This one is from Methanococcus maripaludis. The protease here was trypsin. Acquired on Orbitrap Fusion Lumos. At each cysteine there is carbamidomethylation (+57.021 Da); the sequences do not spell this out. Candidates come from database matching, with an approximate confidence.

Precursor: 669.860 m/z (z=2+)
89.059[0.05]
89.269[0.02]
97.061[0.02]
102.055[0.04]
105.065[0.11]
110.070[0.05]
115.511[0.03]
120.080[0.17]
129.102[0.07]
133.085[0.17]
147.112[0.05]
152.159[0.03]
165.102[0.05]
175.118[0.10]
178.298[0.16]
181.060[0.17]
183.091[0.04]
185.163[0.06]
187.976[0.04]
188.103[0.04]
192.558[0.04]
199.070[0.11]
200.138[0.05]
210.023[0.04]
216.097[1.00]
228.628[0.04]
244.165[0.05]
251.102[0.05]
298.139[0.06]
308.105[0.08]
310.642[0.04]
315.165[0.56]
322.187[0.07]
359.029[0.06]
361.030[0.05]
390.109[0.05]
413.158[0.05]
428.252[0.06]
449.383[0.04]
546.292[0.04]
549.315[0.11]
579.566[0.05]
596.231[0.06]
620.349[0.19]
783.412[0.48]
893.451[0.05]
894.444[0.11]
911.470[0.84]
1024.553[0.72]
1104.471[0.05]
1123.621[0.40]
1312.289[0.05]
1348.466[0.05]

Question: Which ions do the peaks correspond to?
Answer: 120.080 (immonium F), 175.118 (y1), 188.103 (a2), 199.070 (b2-17), 216.097 (b2), 298.139 (b3-17), 315.165 (b3), 322.187 (y2), 428.252 (b4), 549.315 (y4), 620.349 (y5), 783.412 (y6), 894.444 (y7-17), 911.470 (y7), 1024.553 (y8), 1123.621 (y9)

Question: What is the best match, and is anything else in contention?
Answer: SQVIQYANIFR (confidence 99%)

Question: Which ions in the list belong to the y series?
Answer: y1, y2, y4, y5, y6, y7, y8 and y9.